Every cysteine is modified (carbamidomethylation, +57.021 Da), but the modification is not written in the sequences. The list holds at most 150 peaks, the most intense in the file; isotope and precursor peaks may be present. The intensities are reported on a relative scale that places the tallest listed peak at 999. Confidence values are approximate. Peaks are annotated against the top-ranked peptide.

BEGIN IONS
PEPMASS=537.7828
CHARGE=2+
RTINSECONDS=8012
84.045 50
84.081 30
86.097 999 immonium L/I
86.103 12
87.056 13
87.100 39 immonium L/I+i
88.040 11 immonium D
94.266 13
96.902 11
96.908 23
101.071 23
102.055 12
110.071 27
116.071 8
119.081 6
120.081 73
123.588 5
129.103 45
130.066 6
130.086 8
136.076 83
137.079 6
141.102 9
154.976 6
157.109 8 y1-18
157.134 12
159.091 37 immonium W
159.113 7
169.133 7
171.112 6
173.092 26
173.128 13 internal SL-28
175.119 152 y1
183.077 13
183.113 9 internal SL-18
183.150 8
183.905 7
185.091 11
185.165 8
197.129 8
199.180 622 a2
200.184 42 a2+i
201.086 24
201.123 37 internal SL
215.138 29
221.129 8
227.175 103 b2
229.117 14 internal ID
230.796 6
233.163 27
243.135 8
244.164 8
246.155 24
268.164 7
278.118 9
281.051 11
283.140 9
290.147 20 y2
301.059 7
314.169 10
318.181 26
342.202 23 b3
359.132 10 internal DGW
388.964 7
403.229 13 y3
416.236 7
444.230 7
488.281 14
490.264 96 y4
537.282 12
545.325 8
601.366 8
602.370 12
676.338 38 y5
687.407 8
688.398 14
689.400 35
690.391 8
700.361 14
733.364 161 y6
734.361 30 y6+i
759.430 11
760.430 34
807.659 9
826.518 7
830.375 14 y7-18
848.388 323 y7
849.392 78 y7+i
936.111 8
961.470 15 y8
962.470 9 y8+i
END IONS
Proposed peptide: LIDGWSLDR (99%)
Calculated mass: 1073.5506 Da | Bond coverage: 8 of 8 | Precursor neutral mass: 1073.551 Da

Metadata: Species: Phormidium sp. OSCR. The sample: material: cell pellet; treatment: 13C-bicarbonate (2% 13C); setting: stirred photobioreactor, 16:8 h light:dark. Protease for the digest: trypsin. The measurements used Q Exactive as the mass spectrometer and HCD for fragmentation.